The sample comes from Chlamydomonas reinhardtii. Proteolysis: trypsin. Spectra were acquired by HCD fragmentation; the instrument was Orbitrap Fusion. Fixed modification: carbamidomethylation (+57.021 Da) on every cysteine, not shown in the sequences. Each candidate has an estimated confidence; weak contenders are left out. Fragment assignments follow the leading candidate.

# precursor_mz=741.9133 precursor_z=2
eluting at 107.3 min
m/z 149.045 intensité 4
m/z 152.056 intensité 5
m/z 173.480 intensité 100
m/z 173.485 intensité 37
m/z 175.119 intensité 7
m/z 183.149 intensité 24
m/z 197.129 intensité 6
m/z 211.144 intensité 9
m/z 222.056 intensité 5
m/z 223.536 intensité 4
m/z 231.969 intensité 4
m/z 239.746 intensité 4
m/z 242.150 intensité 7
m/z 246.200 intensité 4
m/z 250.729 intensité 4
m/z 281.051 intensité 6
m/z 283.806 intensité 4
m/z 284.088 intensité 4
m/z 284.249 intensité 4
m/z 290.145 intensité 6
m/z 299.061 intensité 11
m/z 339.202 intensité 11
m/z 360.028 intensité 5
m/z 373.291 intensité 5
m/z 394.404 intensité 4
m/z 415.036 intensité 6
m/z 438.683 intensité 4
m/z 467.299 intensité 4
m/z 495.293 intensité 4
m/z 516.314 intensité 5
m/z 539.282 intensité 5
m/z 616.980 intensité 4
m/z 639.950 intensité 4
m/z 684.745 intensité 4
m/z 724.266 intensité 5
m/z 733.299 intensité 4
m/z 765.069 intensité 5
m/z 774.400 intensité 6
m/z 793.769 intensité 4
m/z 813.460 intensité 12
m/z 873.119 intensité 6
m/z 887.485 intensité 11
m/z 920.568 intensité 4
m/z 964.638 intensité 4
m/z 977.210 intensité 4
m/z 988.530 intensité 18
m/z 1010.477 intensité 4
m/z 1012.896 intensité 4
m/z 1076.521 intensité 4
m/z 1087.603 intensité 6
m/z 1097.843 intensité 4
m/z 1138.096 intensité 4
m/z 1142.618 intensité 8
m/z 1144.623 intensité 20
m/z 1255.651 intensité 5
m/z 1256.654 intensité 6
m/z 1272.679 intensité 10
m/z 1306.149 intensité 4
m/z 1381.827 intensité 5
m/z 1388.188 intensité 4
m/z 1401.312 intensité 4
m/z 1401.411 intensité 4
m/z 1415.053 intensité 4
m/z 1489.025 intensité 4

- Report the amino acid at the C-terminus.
  R = arginine.

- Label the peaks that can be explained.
  a2 at 183.149 | y10 at 1144.623 | y8 at 988.530 | b3 at 339.202 | y7 at 887.485 | y11 at 1272.679 | b2 at 211.144 | y1 at 175.119 | y11-17 13C at 1256.654 | y9 at 1087.603 | y2 at 290.145 | y6 at 774.400 | y4 at 516.314 | y11-17 at 1255.651 | b5 at 495.293 | a5 at 467.299

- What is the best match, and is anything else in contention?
  #1 PIQGVTLEELIDR, confident, 99%

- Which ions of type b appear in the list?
  b2, b3 and b5.

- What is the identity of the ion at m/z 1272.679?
  m/z 1272.679, ion y11, the last 11 residues (QGVTLEELIDR), charge 1+.